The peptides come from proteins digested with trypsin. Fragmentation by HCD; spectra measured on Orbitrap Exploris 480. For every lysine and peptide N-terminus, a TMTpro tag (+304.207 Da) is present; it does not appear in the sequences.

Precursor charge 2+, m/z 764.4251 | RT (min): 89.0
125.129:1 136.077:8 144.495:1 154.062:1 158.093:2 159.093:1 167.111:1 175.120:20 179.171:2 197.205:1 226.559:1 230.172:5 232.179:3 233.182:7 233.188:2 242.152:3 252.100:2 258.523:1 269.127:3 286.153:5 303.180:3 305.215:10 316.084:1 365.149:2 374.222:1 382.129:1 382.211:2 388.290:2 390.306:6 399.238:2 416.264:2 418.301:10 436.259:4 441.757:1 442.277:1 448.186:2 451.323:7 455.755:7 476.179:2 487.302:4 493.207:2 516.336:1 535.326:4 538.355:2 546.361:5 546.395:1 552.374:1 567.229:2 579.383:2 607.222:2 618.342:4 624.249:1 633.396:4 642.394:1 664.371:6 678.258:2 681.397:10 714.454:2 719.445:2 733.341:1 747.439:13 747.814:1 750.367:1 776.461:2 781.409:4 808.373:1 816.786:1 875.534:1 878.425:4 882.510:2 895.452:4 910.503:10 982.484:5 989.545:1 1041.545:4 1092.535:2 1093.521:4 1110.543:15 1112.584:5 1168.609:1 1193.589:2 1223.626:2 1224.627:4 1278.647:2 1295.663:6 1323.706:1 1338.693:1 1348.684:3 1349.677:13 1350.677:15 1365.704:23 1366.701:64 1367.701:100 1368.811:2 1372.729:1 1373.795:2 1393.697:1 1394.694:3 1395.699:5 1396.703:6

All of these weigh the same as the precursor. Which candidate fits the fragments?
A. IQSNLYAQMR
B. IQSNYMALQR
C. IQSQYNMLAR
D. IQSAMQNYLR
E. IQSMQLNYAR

IQSNYMALQR, labeled B. The b and y ion matches total 9 for A, 16 for B, 7 for C, 7 for D and 7 for E.

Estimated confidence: 99%
Fragment ions:
175.12 → y1
1110.54 → y9
747.44 → b4
418.30 → b1
305.22 → tag ion
910.50 → b5
136.08 → Y immonium
390.31 → a1
546.36 → b2
1112.58 → b7
982.48 → y8
286.15 → y2-NH3
781.41 → y6
895.45 → y7
618.34 → y5
487.30 → y4
1041.55 → b6
633.40 → b3
878.43 → y7-NH3
1093.52 → y9-NH3
303.18 → y2
493.21 → int QSNY
416.26 → y3
1092.54 → y9-H2O
882.51 → a5
399.24 → y3-NH3
365.15 → int SNY
719.45 → a4
158.09 → y1-NH3